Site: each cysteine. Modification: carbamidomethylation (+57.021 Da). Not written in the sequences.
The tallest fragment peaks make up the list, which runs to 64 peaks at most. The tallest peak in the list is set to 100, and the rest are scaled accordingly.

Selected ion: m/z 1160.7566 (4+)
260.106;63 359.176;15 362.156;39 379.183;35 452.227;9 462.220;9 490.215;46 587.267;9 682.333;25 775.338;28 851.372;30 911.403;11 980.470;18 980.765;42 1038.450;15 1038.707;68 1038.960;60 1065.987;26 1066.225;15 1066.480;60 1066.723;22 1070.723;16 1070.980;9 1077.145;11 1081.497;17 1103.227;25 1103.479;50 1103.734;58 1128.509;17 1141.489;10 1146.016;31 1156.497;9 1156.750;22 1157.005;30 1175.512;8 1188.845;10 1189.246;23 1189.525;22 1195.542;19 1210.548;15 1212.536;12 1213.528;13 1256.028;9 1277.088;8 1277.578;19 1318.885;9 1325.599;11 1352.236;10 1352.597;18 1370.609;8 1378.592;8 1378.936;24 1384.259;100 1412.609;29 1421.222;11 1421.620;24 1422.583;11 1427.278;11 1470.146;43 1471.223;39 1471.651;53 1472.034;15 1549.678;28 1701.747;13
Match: MVMQPVMCVHCEKAPCEYVCPVNATVHSDEGLNDMVYNR
Confidence: very high
Next best: none
Theoretical neutral mass: 4639.0013 Da | Intensity explained: 56% | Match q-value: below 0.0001 | Protein match: Molybdopterin oxidoreductase, iron-sulfur binding subunit (MXAN_6079, Q1CZF9) | Species: Myxococcus xanthus | Precursor neutral mass: 4638.997 Da | Residues whose order the peaks leave open: M1-V2, M7-V9, C11-A14, C16-E17, P21-V26, G31-L32, N33-D34, M35-V36, Y37-R39
Assigned peaks: {"359.176": "int(VMQ)", "362.156": "b3", "452.227": "y3", "462.220": "a4", "490.215": "b4", "587.267": "b5", "682.333": "y5", "775.338": "y13 2+", "851.372": "b14 2+", "911.403": "y7", "1065.987": "y19 2+", "1066.480": "y19 2+ isotope", "1081.497": "y9", "1103.227": "y37 4+", "1103.479": "y37 4+ isotope", "1103.734": "y37 4+ 2nd isotope", "1146.016": "y20 2+", "1156.497": "precursor-NH3 4+", "1156.750": "precursor-NH3 4+ isotope", "1157.005": "precursor-NH3 4+ 2nd isotope", "1175.512": "b19 2+", "1188.845": "y30 3+", "1195.542": "y21 2+", "1210.548": "y10", "1213.528": "b10", "1277.088": "y22 2+", "1318.885": "y33 3+", "1325.599": "y11", "1384.259": "y35 3+", "1412.609": "y12", "1421.620": "y24 2+", "1470.146": "y25 2+", "1549.678": "y13", "1701.747": "b14"}

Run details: Sampled organism(s): Myxococcus xanthus DK 1622. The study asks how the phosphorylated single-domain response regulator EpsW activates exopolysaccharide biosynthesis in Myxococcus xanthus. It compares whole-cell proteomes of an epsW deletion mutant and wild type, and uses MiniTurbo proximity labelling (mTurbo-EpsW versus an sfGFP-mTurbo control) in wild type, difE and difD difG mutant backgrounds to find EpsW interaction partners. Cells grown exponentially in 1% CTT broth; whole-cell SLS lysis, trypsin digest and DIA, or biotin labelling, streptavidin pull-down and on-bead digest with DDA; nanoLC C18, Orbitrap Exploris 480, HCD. Experimental condition: strain: DK1622 background; material: cells. Enzyme: trypsin. Instrument = Orbitrap Exploris 480; fragmentation = HCD.